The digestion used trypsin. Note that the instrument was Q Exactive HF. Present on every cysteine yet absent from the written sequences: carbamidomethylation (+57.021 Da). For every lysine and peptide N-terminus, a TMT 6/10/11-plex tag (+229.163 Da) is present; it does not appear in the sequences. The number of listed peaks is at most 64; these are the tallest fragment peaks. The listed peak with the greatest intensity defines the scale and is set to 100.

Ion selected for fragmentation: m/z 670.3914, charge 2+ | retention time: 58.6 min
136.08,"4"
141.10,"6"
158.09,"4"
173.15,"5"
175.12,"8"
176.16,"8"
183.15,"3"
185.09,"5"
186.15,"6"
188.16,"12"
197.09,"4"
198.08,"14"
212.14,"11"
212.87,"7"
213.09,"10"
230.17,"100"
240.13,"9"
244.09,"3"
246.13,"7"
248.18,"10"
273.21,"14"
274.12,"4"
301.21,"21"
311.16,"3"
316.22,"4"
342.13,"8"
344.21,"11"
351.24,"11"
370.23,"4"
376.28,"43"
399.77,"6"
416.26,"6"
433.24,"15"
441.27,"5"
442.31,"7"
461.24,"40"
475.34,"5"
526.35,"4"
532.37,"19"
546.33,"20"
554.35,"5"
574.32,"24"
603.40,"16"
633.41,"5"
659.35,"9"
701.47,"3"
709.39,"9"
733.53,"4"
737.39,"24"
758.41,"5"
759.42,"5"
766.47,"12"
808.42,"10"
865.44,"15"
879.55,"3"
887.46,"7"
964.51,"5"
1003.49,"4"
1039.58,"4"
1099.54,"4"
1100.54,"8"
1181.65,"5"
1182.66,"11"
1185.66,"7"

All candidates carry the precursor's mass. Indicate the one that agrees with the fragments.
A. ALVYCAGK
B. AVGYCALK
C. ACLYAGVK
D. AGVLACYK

Option: C; peptide: ACLYAGVK. Compare the matched b and y ions: 4 for A, 4 for B, 14 for C and 4 for D.

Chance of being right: 0.99
Fragment ions:
136.08,imm. Y
230.17,whole tag
246.13,internal-CL-CO
273.21,a1
274.12,internal-CL
301.21,b1
376.28,y1
433.24,a2
461.24,b2
475.34,y2
532.37,y3
546.33,a3
574.32,b3
603.40,y4
709.39,a4
737.39,b4
766.47,y5
808.42,b5
865.44,b6
879.55,y6
964.51,b7
1039.58,y7